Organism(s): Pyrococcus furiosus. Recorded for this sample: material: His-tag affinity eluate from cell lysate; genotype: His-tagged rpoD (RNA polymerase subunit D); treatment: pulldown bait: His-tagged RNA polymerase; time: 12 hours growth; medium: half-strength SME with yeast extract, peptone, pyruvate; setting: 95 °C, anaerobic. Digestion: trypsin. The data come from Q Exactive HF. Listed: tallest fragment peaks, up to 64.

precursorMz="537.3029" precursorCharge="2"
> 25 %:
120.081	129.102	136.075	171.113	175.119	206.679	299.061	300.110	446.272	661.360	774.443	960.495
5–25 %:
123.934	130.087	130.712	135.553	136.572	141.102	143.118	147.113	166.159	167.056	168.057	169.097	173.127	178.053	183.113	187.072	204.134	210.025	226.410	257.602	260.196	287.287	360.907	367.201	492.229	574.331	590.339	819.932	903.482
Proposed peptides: {"LGELSQGTIR": 0.99}
Modified residues: none; Calculated mass: 1072.5877 Da; Precursor mass error: +3.3 ppm; Bond coverage: 7 of 9; From protein: ABC transporter (ATP-binding protein) (PF0895, Q8U2E3); Species: Pyrococcus furiosus; Neutral mass: 1072.591 Da; Stretches of unproven order: G7-I9
Peak labels:
ion	m/z
a2+	143.12
b2+	171.11
y1+	175.12
y4+	446.27
y5+	574.33
y6+	661.36
y7+	774.44
y8+	903.48
y9+	960.50